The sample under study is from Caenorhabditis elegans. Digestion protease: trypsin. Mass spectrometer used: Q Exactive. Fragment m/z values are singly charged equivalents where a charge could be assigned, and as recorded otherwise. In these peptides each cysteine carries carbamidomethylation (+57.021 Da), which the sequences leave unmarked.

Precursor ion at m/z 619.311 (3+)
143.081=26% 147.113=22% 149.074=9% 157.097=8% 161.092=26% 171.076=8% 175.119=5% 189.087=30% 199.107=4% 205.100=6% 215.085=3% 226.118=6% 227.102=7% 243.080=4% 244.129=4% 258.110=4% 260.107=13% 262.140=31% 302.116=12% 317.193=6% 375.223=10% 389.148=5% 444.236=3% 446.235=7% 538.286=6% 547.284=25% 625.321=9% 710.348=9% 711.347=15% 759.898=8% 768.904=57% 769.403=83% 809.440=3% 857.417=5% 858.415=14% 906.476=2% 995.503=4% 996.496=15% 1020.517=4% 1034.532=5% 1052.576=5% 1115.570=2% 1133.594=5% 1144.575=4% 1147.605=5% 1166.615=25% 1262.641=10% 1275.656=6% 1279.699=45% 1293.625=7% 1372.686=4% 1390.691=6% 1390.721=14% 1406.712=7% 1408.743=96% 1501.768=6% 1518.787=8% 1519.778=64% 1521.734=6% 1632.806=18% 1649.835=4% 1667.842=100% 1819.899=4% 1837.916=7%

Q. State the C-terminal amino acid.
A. K (lysine).

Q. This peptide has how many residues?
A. Residues: 16.

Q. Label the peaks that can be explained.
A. 147.11: y1 +K | 262.14: y2 +D | 375.22: y3 +L | 538.29: y4 +Y | 625.32: y5 +S | 809.44: y7 +LA | 1052.58: y9 +SR | 1166.62: y10 +N | 1279.70: y11 +L | 1408.74: y12 +E | 768.90: y13^2 +Q | 1667.84: y14 +M | 189.09: b2 +ST | 244.13: y2-H2O | 1390.72: y12-H2O | 1518.79: y13-H2O | 1519.78: y13-NH3 | 759.90: y13-H2O^2 | 1649.84: y14-H2O | 171.08: b2-H2O | 302.12: b3-H2O | 161.09: a2 | 258.11: int(QE) | 260.11: int(MQ) | 389.15: int(MQE) | 769.40: y13^2 iso1

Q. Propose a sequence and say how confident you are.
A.
1. STMQELNSRLASYLDK, very high

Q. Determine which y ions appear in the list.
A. y1, y2, y3, y4, y5, y7, y9, y10, y11, y12, y13 and y14.

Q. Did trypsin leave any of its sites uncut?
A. 1: after R9.

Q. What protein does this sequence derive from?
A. Keratin, type I cytoskeletal 9 (KRT9, P35527, Homo sapiens), residues 155 to 170.

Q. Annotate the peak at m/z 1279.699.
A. Peak at m/z 1279.699, assigned y11: the last 11 residues (LNSRLASYLDK), charge 1+.